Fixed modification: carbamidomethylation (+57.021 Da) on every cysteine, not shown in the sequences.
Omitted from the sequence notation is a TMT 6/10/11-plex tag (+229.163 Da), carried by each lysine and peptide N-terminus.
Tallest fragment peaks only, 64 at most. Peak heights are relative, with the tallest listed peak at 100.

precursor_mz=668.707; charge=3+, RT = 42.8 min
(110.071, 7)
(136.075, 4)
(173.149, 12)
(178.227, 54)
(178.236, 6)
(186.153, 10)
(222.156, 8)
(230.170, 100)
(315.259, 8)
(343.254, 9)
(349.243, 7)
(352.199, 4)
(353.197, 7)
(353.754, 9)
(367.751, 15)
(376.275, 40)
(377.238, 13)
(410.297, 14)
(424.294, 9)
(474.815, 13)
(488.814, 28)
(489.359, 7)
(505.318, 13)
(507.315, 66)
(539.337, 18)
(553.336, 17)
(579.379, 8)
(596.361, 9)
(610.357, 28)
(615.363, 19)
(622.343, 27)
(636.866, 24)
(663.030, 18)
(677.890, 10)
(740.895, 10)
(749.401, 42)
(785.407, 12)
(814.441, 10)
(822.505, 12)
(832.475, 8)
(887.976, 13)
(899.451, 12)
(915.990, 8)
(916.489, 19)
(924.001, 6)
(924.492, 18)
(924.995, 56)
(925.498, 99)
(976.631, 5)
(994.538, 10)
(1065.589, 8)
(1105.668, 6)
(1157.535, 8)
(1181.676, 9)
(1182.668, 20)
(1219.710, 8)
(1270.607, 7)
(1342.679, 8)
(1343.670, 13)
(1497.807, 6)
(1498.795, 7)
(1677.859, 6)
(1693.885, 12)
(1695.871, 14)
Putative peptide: FKLEENYDMK
Est. probability: 99%
Mods: only the fixed ones; Calculated monoisotopic mass: 2003.1006 Da; Explained intensity: 45%; Cleavages seen: 9 of 9; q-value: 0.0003; Protein: Serpin B6 (Serpinb6a, A0ABK0LM84); Position in protein: 340-349; Protein's organism: Rattus norvegicus
What each peak is:
imm Y	136.075
tag ion	230.170
a1+	349.243
b2++	367.751
y1+	376.275
b1+	377.238
b3++	424.294
b4++	488.814
y2+	507.315
b5++	553.336
b6++	610.357
y3+	622.343
precursor-NH3+++	663.030
b8-NH3++	740.895
b8++	749.401
y4+	785.407
y9++	814.441
y5+	899.451
b4+	976.631
b5+	1105.668
y7+	1157.535
b6+	1219.710
y8+	1270.607
b8+	1497.807

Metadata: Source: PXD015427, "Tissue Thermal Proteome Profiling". The origin of the sample is Rattus norvegicus. The peptides come from proteins digested with trypsin. The instrument was Q Exactive, and the fragmentation method was HCD.